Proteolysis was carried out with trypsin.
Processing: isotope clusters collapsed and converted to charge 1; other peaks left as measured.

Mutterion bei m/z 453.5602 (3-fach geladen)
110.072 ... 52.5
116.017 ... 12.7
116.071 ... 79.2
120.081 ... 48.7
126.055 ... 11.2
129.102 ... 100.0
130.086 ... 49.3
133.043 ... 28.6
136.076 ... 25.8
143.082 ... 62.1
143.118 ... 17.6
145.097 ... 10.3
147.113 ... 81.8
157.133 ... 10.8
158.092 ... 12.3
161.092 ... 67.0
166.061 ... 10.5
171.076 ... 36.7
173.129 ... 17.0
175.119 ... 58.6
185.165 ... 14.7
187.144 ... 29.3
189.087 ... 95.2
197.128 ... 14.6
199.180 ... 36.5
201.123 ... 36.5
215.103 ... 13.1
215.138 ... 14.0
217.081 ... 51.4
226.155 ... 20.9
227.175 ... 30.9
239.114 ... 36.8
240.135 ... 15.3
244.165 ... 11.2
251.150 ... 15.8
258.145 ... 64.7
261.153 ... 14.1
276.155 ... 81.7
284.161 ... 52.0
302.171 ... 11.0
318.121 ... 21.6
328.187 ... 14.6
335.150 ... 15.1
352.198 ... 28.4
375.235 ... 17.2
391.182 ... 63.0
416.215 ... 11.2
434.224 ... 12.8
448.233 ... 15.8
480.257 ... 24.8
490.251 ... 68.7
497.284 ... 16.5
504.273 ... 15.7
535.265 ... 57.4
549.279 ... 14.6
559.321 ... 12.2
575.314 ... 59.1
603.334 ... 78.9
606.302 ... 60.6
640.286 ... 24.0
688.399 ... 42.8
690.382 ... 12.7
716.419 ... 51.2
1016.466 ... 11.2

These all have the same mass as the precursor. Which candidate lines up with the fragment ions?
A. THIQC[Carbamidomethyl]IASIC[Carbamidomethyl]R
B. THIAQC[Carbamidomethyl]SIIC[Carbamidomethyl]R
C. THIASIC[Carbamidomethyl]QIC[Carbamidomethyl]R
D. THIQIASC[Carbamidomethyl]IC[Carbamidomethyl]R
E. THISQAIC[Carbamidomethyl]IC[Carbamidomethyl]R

A

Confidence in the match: confident
Ion assignments: 175.119 = y(1) +R, 335.150 = y(2) +C[Carbamidomethyl], 448.233 = y(3) +I, 535.265 = y(4) +S, 606.302 = y(5) +A, 239.114 = b(2) +TH, 352.198 = b(3) +I, 480.257 = b(4) +Q, 640.286 = b(5) +C[Carbamidomethyl], 158.092 = y(1)-NH3, 318.121 = y(2)-NH3, 110.072 = immonium H, 133.043 = immonium C(cam)